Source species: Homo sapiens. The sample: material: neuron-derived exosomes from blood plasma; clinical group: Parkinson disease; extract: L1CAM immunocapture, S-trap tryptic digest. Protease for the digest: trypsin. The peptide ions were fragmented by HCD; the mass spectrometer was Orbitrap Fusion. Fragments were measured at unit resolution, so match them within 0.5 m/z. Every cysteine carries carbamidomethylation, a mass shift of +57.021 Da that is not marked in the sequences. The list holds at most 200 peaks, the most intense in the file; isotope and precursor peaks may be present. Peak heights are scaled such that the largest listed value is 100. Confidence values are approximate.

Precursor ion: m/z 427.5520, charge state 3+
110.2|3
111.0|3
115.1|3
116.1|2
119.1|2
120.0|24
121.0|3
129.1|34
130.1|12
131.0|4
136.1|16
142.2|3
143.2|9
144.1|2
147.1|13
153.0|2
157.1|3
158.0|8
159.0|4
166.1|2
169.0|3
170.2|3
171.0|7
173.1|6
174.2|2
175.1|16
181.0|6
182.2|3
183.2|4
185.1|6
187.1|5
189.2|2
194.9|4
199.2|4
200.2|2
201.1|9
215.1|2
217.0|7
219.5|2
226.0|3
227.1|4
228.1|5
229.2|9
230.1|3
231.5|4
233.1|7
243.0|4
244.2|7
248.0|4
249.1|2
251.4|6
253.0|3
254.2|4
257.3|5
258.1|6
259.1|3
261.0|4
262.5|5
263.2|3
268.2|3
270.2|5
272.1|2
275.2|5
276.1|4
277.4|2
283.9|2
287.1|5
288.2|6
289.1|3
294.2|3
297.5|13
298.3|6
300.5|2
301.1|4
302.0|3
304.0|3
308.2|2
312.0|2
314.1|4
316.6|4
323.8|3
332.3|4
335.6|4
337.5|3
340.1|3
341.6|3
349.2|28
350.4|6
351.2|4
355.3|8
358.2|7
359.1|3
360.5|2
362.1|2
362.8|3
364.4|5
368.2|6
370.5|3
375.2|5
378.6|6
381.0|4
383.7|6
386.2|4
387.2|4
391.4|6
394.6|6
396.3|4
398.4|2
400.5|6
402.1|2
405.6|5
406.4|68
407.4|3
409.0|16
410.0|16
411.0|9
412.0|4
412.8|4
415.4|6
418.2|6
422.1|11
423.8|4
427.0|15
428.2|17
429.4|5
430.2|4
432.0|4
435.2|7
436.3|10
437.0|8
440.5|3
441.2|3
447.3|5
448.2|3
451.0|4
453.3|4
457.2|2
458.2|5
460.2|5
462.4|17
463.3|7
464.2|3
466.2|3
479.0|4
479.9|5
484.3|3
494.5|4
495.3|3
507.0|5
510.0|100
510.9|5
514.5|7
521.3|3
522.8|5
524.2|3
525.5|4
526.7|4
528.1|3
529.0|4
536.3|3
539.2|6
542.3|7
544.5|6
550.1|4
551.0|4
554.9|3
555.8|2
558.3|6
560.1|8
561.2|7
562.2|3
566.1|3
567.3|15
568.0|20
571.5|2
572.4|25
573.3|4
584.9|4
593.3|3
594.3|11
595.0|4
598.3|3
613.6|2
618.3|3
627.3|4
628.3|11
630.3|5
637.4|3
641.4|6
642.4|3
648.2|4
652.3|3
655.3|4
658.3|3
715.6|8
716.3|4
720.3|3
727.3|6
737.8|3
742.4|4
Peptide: M[Oxidation]N[Deamidated]FRPGVLSSR 0.95
Chemical formula: C54H89N17O17S
Calculated mass: 1279.6343 Da
Source protein: Inter-alpha-trypsin inhibitor heavy chain H4 (ITIH4, Q14624)
Precursor neutral mass: 1279.634 Da
Order not shown by the fragments: R4-V7
Fragment ions: 175.1 (y(1)), 349.2 (y(3)), 462.4 (y(4)), 436.3 (y(8) 2+), 510.0 (y(9) 2+), 567.3 (y(10) 2+), 410.0 (b(3) or b(7) 2+), 350.4 (y(3) M+1)